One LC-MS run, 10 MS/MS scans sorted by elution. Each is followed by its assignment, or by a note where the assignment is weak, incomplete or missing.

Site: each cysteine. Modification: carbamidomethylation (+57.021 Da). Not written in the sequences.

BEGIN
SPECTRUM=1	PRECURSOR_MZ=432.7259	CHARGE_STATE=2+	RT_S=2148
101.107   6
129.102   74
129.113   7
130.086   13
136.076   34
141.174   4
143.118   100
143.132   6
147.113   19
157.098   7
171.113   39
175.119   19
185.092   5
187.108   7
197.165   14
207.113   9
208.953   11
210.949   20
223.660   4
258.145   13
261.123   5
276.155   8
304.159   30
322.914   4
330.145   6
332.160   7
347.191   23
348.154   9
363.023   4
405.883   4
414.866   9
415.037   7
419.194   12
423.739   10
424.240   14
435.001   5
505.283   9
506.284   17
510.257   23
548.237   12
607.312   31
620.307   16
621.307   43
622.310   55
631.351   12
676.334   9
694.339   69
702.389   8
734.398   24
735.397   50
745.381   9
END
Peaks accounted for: no ion series assigned
Possible identities: none found
Neutral mass: 863.437 Da

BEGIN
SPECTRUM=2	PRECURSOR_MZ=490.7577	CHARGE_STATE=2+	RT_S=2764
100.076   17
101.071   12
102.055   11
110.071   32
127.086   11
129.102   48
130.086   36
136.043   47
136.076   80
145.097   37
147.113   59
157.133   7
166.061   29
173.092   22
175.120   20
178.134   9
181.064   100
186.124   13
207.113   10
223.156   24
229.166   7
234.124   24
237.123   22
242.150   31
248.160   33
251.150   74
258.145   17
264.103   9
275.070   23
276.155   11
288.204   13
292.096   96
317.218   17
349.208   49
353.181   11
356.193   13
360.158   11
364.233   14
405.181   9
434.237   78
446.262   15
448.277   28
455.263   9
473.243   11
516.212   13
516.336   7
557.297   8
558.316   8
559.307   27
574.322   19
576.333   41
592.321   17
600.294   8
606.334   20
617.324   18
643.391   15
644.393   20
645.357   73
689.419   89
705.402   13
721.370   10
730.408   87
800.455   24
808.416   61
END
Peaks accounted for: 147.113: y(1) +K, 317.218: y(3) +GL, 446.262: y(4) +E, 574.322: y(5) +Q, 645.357: y(6) +A, 808.416: y(7) +Y, 173.092: b(2) +AT, 129.102: y(1)-18, 130.086: y(1)-17, 557.297: y(5)-17, 145.097: a(2), 101.071: Imm-Q, 102.055: Imm-E, 136.076: Imm-Y
Possible identities:
1. ATYAQEGLK (prob. 0.95)
Modified residues: none | Chemical formula: C43H69N11O15 | Theoretical neutral mass: 979.4975 Da | Precursor error: +3.5 ppm | Cleavages seen: 6 of 8 | Neutral mass: 979.501 Da
Apparently also in the isolation window: LHLQNVEK, charge 2, m/z 490.78; its peaks: 251.150: b(2), 276.155: y(2), 364.233: b(3), 606.334: b(5), 617.324: y(5), 705.402: b(6), 730.408: y(6)

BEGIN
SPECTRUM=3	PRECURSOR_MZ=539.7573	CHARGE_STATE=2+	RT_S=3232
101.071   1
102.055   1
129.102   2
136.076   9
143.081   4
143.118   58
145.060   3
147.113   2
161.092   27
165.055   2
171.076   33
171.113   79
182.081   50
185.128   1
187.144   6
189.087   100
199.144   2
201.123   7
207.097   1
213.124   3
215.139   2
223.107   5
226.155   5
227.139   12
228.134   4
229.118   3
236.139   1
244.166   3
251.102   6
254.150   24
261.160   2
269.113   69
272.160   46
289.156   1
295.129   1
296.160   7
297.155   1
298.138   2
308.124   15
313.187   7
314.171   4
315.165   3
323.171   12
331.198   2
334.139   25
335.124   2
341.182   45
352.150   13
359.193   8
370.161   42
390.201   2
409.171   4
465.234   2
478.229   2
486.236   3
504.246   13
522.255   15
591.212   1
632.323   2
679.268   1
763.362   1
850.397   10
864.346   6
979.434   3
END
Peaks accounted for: 147.113: y(1) +K, 632.323: y(5), 763.362: y(6) +M, 850.397: y(7) +S, 979.434: y(8) +E, 229.118: b(2) +VE, 129.102: y(1)-18, 298.138: b(3)-18, 201.123: a(2), 101.071: Imm-Q, 102.055: Imm-E
Possible identities:
1. VESMDQEIK (prob. 0.90)
Modified residues: none | Chemical formula: C44H75N11O18S | Theoretical neutral mass: 1077.5012 Da | Precursor error: -1.1 ppm | Cleavages seen: 5 of 8 | Neutral mass: 1077.500 Da

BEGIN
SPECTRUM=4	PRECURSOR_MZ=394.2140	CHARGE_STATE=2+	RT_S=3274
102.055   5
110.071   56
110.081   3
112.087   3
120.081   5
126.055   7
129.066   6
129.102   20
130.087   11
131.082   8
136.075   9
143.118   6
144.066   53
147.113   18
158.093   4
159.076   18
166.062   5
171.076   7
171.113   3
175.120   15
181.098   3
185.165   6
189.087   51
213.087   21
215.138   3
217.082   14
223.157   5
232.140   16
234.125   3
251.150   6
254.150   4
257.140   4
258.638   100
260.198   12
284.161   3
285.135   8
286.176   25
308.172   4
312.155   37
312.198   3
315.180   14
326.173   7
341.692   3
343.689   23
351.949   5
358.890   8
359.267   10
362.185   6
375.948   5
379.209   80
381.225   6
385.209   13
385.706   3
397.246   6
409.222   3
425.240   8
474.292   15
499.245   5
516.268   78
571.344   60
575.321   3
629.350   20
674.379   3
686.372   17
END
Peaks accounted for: 175.120: y(1) +R, 232.140: y(2) +G, 379.209: y(3) +F, 516.268: y(4) +H, 258.638: y(4)^2, 629.350: y(5) +L, 315.180: y(5)^2, 686.372: y(6) +G, 343.689: y(6)^2, 159.076: b(2) +TG, 409.222: b(4) +LH, 158.093: y(1)-17, 362.185: y(3)-17, 499.245: y(4)-17, 254.150: b(3)-18, 131.082: a(2), 381.225: a(4), 385.209: p-18^2, 385.706: p-17^2, 143.118: int GL-28, 171.113: int GL, 223.157: int LH-28, 251.150: int LH, 257.140: int HF-28, 285.135: int HF, 308.172: int GLH, 110.071: Imm-H, 112.087: Imm-R-17, 120.081: Imm-F
Possible identities:
1. TGLHFGR (prob. 0.99)
Modified residues: none | Chemical formula: C35H54N12O9 | Theoretical neutral mass: 786.4137 Da | Precursor error: -0.3 ppm | Cleavages seen: 6 of 6 | Neutral mass: 786.413 Da

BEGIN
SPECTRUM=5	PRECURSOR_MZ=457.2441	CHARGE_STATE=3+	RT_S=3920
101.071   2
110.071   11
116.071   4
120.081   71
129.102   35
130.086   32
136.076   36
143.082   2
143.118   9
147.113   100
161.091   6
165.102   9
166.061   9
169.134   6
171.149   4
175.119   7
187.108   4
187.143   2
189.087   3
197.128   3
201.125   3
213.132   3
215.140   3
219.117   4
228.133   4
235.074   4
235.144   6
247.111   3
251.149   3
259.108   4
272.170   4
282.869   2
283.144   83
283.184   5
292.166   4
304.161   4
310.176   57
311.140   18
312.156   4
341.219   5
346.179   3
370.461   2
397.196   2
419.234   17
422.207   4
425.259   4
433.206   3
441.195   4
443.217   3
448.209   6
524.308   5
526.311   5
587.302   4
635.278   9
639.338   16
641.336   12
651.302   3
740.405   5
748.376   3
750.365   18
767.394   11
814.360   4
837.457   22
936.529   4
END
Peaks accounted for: no ion series assigned
Possible identities: not identified
Neutral mass: 1368.710 Da

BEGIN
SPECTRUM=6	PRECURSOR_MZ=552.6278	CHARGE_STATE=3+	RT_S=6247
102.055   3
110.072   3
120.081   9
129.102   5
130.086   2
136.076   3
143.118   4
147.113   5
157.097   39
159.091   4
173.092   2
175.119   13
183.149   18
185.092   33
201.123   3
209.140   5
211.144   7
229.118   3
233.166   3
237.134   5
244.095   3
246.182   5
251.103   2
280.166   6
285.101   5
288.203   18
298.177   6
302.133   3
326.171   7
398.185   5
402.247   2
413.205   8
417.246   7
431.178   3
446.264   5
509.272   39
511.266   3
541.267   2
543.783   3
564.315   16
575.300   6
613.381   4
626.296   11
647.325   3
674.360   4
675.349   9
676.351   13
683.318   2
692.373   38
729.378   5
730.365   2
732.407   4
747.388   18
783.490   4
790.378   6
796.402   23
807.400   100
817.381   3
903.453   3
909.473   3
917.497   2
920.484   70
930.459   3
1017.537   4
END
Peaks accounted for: 147.113: y(1) +K, 246.182: y(2) +V, 446.264: y(4) +AE, 575.300: y(5) +E, 676.351: y(6) +T, 747.388: y(7) +A, 917.497: y(9) +GI, 285.101: b(2) +M(ox)H, 398.185: b(3) +L, 511.266: b(4) +I, 626.296: b(5) +D, 796.402: b(7) +LG, 129.102: y(1)-18, 130.086: y(1)-17, 729.378: y(7)-18, 730.365: y(7)-17, 732.407: b(7)-64, 102.055: Imm-E, 110.072: Imm-H
Possible identities:
1. M(ox)HLIDLGIATEAEVK (prob. 0.99)
Modified residues: oxidation on M1 | Chemical formula: C72H122N18O24S | Theoretical neutral mass: 1654.8600 Da | Precursor error: +0.9 ppm | Cleavages seen: 12 of 14 | Neutral mass: 1654.862 Da

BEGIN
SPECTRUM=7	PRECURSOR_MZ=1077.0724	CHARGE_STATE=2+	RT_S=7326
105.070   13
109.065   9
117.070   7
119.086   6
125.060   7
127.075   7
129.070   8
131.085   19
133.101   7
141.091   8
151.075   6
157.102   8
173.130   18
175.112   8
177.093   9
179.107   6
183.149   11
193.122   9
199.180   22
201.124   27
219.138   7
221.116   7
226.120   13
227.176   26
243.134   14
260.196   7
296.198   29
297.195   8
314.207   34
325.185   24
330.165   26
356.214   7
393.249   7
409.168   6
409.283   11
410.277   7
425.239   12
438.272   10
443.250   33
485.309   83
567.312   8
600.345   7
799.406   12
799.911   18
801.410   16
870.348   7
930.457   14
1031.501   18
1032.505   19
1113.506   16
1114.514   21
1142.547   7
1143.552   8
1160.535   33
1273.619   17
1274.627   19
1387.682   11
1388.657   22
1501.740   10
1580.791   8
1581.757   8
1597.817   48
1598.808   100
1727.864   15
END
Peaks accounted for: 260.196: y(2) +LK, 485.309: y(4) +PQ, 600.345: y(5) +D, 801.410: y(7) +NS, 930.457: y(8) +E, 1031.501: y(9) +T, 1160.535: y(10) +E, 1273.619: y(11) +I, 1387.682: y(12) +N, 1597.817: y(14) +PL, 799.406: y(14)^2, 227.176: b(2) +IL, 314.207: b(3) +S, 1142.547: y(10)-18, 1580.791: y(14)-17, 296.198: b(3)-18, 409.283: b(4)-18, 199.180: a(2), 325.185: int PLN, 330.165: int SLE, 438.272: int PLNI, 443.250: int LSLE, 567.312: int PLNIE, 799.911: y(14)^2 iso1, 1032.505: y(9) iso1, 1143.552: y(10)-18 iso1, 1274.627: y(11) iso1
Possible identities:
1. ILSLEPLNIETENSDPQLK (prob. 0.98)
Modified residues: none | Chemical formula: C94H157N23O34 | Theoretical neutral mass: 2152.1263 Da | Precursor error: +1.8 ppm | Cleavages seen: 12 of 18 | Neutral mass: 2152.130 Da

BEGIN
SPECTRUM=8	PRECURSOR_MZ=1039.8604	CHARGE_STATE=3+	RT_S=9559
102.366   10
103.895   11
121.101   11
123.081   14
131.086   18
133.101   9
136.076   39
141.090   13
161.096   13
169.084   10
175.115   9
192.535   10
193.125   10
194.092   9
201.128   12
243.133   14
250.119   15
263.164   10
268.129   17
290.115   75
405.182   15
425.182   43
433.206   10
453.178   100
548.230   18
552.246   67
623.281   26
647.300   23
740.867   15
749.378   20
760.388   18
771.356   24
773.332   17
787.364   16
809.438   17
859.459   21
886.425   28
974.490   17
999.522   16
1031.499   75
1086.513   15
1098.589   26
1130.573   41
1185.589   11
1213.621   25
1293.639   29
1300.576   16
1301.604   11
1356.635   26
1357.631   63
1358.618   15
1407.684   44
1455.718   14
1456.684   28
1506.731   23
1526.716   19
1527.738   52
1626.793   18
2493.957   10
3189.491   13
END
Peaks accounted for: 433.206: y(3) +EER, 548.230: y(4) +D, 647.300: y(5) +V, 760.388: y(6) +L, 859.459: y(7) +V, 974.490: y(8) +D, 1031.499: y(9) +G, 1130.573: y(10) +V, 1293.639: y(11) +Y, 1407.684: y(12) +N, 1506.731: y(13) +V, 405.182: b(4), 787.364: b(8), 886.425: b(9) +V, 999.522: b(10) +L, 1098.589: b(11) +V, 1213.621: b(12) +D, 136.076: Imm-Y
Possible identities:
1. VTGM(ox)PGDLVLVDPSTIVNYVGDVLVDEER (prob. 0.99)
Modified residues: oxidation on M4 | Chemical formula: C136H221N33O48S | Theoretical neutral mass: 3116.5587 Da | Precursor error: +0.2 ppm | Cleavages seen: 17 of 28 | Neutral mass: 3116.559 Da

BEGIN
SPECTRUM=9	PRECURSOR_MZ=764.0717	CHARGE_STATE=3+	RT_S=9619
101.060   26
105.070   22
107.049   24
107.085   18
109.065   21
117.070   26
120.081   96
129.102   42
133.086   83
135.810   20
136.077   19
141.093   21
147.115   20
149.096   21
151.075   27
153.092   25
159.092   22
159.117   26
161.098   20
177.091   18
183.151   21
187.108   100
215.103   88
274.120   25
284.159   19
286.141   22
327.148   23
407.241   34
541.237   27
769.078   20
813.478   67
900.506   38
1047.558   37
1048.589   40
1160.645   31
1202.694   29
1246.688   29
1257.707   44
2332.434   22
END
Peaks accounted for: 147.115: y(1) +K, 813.478: y(7), 407.241: y(7)^2, 900.506: y(8) +S, 1047.558: y(9) +F, 1160.645: y(10) +L, 1257.707: y(11) +P, 215.103: b(2) +DV, 286.141: b(3) +A, 129.102: y(1)-18, 541.237: b(5)-18, 187.108: a(2), 274.120: int SW, 284.159: int SPV, 120.081: Imm-F, 159.092: Imm-W
Possible identities:
1. DVASWIVDFPLFSPVIIEDK (prob. 0.90)
Modified residues: none | Chemical formula: C110H164N22O31 | Theoretical neutral mass: 2289.1933 Da | Precursor error: -0.0 ppm | Cleavages seen: 8 of 19 | Neutral mass: 2289.193 Da

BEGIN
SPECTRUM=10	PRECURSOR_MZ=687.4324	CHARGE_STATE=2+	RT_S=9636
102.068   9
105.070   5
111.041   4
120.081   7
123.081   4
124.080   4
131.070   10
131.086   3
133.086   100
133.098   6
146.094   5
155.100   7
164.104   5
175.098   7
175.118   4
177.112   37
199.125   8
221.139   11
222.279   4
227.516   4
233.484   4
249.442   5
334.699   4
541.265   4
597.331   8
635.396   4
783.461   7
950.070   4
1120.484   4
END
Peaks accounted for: no ion series assigned
Possible identities: unidentified
Neutral mass: 1372.850 Da

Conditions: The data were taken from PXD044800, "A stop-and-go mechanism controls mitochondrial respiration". Derived from Saccharomyces cerevisiae. Sample conditions: material: mitochondria. The enzyme used for digestion was trypsin. The instrument used was Orbitrap Exploris 480.